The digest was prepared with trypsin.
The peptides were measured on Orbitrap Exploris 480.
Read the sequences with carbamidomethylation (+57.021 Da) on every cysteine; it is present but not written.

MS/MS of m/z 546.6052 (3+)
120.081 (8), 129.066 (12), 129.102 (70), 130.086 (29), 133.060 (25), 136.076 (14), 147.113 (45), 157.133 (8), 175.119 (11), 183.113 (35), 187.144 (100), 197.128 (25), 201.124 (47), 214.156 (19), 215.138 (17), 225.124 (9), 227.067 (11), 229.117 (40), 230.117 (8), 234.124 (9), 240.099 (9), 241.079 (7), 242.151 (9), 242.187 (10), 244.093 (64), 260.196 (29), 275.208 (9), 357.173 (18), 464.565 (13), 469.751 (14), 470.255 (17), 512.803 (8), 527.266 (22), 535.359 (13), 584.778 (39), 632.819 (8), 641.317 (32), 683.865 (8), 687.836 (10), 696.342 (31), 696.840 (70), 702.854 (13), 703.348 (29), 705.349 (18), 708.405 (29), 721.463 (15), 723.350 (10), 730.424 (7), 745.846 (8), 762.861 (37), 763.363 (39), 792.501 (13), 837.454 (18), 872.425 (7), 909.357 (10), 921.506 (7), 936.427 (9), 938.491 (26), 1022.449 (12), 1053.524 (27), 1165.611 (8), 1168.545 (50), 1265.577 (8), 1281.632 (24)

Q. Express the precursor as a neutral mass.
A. In daltons, 1636.794, from (m/z − 1.00728) × 3.

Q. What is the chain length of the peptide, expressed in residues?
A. Residue count: 13.

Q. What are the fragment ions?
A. y1-H2O 129.102, y1-NH3 130.086, Imm-Y 136.076, y1 147.113, a2 201.124, int QL-CO 214.156, b2 229.117, int QL 242.151, y2-H2O 242.187, int DQ 244.093, y2 260.196, b3 357.173, y7^2 469.751, b4 470.255, y8^2 527.266, y9^2 584.778, y10^2 641.317, y11-H2O^2 696.342, y11-NH3^2 696.840, y11^2 705.349, y5 708.405, y12^2 762.861, y12^2 isotope 763.363, y6 837.454, y7 938.491, y8 1053.524, y9 1168.545, y10 1281.632

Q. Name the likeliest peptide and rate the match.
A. LDQLDDTEYRELK, 99%

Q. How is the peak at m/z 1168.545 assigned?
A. Peak m/z 1168.545 -> y9: the last 9 residues (DDTEYRELK), charge 1+.

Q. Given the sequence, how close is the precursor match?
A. The error is -0.4 ppm relative to the theoretical m/z of 546.6054.

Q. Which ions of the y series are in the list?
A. y1, y2, y5, y6, y7, y8, y9, y10, y11 and y12.

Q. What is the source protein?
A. Apolipoprotein A-I (LOC127362115, A0A8P4GDQ8), residues 51 to 63.